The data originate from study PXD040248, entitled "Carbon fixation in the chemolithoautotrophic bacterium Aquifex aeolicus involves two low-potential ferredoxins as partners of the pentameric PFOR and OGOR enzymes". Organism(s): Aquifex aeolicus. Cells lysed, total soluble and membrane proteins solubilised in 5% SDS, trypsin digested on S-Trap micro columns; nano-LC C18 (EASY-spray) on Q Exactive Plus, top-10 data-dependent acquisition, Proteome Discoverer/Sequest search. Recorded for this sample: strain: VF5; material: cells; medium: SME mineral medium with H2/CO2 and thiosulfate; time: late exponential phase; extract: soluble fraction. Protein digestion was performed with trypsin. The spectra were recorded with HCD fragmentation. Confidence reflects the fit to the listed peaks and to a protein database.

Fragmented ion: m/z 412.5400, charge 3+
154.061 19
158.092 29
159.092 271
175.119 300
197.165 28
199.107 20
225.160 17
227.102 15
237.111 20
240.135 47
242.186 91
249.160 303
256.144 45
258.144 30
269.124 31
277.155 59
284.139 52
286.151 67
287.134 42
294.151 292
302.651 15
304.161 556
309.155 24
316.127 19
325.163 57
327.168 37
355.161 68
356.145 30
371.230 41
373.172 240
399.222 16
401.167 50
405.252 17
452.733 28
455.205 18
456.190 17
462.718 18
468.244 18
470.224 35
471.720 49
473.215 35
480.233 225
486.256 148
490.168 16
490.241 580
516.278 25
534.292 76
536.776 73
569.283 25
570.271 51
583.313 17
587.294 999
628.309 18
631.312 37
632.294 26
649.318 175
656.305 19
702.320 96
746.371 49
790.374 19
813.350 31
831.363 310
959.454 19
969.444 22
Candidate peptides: {"YLKEDPWER": 0.99}
Calculated monoisotopic mass: 1234.5982 Da
Intensity explained: 92%
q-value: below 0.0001
Measured neutral mass: 1234.598 Da
Order not shown by the fragments: none
Assignments: 587.294 -> y4, 490.241 -> y3, 304.161 -> y2, 831.363 -> y6, 249.160 -> a2, 175.119 -> y1, 294.151 -> y4 2+, 159.092 -> immonium W, 373.172 -> KED internal, 480.233 -> y7 2+, 649.318 -> b5, 486.256 -> LKED internal, 702.320 -> y5, 242.186 -> LK internal, 534.292 -> b4, 536.776 -> y8 2+, 355.161 -> KED-H2O internal, 286.151 -> y2-H2O, 277.155 -> b2, 325.163 -> b5 2+, 284.139 -> PW internal, 570.271 -> y4-NH3, 746.371 -> b6, 471.720 -> y7-NH3 2+, 240.135 -> KE-H2O internal, 256.144 -> PW-CO internal, 287.134 -> y2-NH3, 371.230 -> LKE internal, 631.312 -> b5-H2O, 473.215 -> y3-NH3, 470.224 -> KEDP internal, 813.350 -> y6-H2O, 258.144 -> KE internal, 158.092 -> y1-NH3, 632.294 -> b5-NH3, 569.283 -> y4-H2O, 516.278 -> b4-H2O, 237.111 -> y3-NH3 2+, 959.454 -> y7, 316.127 -> WE internal, 405.252 -> b3